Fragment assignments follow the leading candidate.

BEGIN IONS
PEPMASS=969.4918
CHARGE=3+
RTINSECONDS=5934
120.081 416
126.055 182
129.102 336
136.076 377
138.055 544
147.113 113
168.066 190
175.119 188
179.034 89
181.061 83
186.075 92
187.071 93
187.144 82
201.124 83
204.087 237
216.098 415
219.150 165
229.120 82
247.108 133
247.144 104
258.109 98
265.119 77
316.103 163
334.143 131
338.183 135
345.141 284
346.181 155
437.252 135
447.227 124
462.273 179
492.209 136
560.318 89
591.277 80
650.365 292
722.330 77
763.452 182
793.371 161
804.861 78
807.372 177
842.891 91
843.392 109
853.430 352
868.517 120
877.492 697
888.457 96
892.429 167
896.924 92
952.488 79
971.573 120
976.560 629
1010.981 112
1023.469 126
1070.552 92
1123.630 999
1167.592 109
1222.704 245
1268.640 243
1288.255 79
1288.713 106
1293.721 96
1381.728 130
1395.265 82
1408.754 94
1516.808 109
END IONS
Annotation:
* 1123.630 = y9
* 877.492 = y7
* 976.560 = y8
* 120.081 = imm F
* 216.098 = b2
* 136.076 = imm Y
* 650.365 = y5
* 345.141 = b3
* 1222.704 = y10
* 175.119 = y1
* 763.452 = y6
* 807.372 = b14^2
* 892.429 = b16^2
* 219.150 = int(FV-28)
* 492.209 = b4
* 338.183 = y2
* 437.252 = y3
* 843.392 = b15^2 M+1
* 247.144 = int(FV)
* 258.109 = int(QE)
* 1408.754 = y12
* 187.071 = int(DA)
* 842.891 = b15^2
* 201.124 = int(LD-28)
* 229.120 = int(LD)
* 591.277 = b5
Peptide call: SQEFVDSVKSDYLDAVFVNINVVYR [high]
Formula: C132H200N32O42 | Error: +1.3 ppm | Matched intensity: 54% | Taxon: Dicentrarchus labrax

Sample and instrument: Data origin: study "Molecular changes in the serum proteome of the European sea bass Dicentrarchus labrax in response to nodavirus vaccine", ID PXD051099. Source organism: Dicentrarchus labrax. Conditions of this sample: material: blood serum. The peptides come from proteins digested with trypsin. Instrument | Orbitrap Exploris 480.